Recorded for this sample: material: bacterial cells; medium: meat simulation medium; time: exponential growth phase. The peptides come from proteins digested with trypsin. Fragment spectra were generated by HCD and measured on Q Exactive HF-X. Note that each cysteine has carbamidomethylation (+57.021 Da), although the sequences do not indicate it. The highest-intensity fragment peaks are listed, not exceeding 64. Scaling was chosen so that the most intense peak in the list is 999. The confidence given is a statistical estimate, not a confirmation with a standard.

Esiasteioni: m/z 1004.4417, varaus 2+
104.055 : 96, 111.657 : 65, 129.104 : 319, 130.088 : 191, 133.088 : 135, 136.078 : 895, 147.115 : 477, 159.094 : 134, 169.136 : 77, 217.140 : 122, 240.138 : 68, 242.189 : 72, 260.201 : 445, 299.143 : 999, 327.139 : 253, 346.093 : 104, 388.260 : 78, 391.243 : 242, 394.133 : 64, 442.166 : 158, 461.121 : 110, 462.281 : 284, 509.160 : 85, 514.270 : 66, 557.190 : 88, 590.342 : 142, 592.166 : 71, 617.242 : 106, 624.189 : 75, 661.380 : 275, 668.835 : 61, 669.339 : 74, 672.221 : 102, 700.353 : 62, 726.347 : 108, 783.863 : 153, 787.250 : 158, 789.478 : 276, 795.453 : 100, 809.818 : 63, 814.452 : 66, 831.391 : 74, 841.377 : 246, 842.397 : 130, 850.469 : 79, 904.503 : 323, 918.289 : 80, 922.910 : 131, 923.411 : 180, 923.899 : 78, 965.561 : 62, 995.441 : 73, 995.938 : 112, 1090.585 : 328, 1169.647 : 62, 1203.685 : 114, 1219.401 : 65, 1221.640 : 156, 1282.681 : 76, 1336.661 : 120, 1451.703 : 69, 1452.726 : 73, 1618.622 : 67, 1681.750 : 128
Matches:
* YYDDDDMWDKAQAMLK | confident
Mods: none
Calculated monoisotopic mass: 2006.8390 Da
Precursor error: +14.9 ppm
Explained intensity: 81%
Bond coverage: 15 of 15
From protein: Threonine--tRNA ligase (thrS, A0A2X0S0J4)
Protein's organism: Brochothrix thermosphacta
Precursor neutral mass: 2006.869 Da
Residues whose order the peaks leave open: none
Annotation: 104.055 = immonium M, 129.104 = y1-H2O, 130.088 = y1-NH3, 136.078 = immonium Y, 147.115 = y1, 159.094 = immonium W, 242.189 = y2-H2O, 260.201 = y2, 299.143 = a2, 327.139 = b2, 346.093 = internal-DDD, 391.243 = y3, 394.133 = internal-YDD, 442.166 = b3, 461.121 = internal-DDDD, 462.281 = y4, 509.160 = internal-YDDD, 557.190 = b4, 590.342 = y5, 661.380 = y6, 668.835 = y11^2, 669.339 = y11^2+i, 672.221 = b5, 726.347 = y12^2, 783.863 = y13^2, 787.250 = b6, 789.478 = y7, 841.377 = y14^2, 904.503 = y8, 918.289 = b7, 922.910 = y15^2, 923.411 = y15^2+i, 995.441 = precursor-H2O^2, 995.938 = precursor-NH3^2, 1090.585 = y9, 1219.401 = b9, 1221.640 = y10, 1336.661 = y11, 1451.703 = y12, 1681.750 = y14